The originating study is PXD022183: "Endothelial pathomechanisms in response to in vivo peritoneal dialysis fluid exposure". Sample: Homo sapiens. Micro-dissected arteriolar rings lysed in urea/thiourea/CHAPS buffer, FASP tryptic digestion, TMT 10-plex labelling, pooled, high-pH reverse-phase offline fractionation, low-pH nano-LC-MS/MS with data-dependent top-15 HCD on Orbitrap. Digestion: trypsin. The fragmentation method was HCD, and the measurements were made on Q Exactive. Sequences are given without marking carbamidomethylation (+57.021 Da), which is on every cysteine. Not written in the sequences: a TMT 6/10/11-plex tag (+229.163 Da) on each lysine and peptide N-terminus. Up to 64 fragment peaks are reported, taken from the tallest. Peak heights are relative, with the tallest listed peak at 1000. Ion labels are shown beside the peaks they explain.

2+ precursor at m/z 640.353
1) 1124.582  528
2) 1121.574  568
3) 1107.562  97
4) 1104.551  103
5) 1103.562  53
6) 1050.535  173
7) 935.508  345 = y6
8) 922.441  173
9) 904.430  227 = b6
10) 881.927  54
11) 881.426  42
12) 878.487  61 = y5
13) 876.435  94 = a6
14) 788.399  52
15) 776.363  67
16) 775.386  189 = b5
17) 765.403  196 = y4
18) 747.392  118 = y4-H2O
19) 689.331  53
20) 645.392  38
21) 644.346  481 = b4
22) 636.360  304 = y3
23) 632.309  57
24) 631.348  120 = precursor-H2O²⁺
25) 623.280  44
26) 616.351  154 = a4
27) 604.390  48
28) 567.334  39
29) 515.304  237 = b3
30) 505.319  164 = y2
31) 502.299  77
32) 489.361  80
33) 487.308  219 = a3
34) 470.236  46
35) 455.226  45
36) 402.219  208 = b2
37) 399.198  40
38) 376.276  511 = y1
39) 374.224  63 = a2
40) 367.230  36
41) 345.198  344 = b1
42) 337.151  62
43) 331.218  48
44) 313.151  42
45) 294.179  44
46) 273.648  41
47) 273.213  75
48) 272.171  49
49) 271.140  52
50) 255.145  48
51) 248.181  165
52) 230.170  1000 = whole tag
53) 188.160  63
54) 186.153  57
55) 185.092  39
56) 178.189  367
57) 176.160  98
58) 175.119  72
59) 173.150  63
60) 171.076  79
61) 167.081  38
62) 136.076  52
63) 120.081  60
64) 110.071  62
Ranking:
  DGLEMEK, near certain, 99%
Modified residues: only the fixed ones
Calculated monoisotopic mass: 1278.6895 Da
Taxon: Homo sapiens
Observed mass: 1278.691 Da
Stretches of unproven order: none